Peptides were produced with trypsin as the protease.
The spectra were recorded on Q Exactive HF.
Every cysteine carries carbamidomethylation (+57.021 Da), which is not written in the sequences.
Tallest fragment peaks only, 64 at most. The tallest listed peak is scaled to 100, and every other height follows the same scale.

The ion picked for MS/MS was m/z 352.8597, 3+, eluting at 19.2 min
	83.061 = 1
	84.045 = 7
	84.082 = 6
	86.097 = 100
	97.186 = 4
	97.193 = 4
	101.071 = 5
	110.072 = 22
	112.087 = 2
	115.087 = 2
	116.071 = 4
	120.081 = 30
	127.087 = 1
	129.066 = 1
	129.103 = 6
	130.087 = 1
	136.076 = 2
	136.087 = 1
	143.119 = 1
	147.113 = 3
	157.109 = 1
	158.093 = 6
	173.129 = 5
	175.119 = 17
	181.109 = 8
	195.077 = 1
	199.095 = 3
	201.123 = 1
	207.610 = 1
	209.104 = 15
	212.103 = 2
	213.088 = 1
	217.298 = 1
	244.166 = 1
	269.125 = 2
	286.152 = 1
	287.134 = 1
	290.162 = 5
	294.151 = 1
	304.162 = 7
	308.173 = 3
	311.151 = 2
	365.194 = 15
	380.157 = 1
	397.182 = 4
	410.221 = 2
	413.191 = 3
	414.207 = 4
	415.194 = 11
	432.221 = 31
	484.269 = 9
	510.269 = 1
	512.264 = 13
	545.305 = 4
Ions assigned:
mz,ion
175.119,y1 +R
304.162,y2 +E
432.221,y3 +Q
545.305,y4 +I
209.104,b2 +HA
308.173,b3 +V
365.194,b4 +G
512.264,b5 +F
157.109,y1-H2O
158.093,y1-NH3
286.152,y2-H2O
287.134,y2-NH3
414.207,y3-H2O
415.194,y3-NH3
207.610,y3-H2O++
290.162,b3-H2O
181.109,a2
484.269,a5
84.045,imm. E-H2O
86.097,imm. L/I
101.071,imm. Q
110.072,imm. H
112.087,imm. R-NH3
120.081,imm. F
Top candidate: HAVGFIQER - 99%
Modified residues: none
Molecular formula: C47H73N15O13
Calculated monoisotopic mass: 1055.5512 Da
Intensity explained: 82%
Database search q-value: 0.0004
Measured neutral mass: 1055.557 Da
Stretches of unproven order: H1-A2